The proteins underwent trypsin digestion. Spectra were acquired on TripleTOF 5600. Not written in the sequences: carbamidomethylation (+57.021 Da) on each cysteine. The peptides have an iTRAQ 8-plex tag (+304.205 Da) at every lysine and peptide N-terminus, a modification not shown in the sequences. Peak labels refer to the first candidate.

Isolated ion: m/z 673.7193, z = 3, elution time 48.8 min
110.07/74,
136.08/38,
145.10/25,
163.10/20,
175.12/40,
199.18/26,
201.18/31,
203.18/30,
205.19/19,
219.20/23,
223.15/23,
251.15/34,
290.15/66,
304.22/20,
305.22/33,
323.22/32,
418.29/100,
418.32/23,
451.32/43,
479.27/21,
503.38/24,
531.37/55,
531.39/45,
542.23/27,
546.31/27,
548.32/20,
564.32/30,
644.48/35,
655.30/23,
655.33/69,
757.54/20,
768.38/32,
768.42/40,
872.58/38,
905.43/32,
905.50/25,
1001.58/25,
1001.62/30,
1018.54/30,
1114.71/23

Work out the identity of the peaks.
110.07 -> imm H; 175.12 -> y1+; 290.15 -> y2+; 305.22 -> cleaved tag; 418.29 -> b1+; 479.27 -> internal LLHD; 503.38 -> a2+; 531.39 -> b2+; 542.23 -> y4+; 644.48 -> b3+; 655.33 -> y5+; 757.54 -> b4+; 872.58 -> b5+; 1001.62 -> b6+; 1018.54 -> y8+; 1114.71 -> b7+

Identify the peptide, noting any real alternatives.
LIILDEIHLLHDDR
Confidence: 0.99

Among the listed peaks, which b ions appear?
b1, b2, b3, b4, b5, b6 and b7.

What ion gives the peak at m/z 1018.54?
Assignment for m/z 1018.54: y8+, i.e. the last 8 residues (IHLLHDDR), charge 1+.

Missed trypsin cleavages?
Missed sites: 0.

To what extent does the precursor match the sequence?
The theoretical m/z is 673.7229, which gives an error of -5.3 ppm.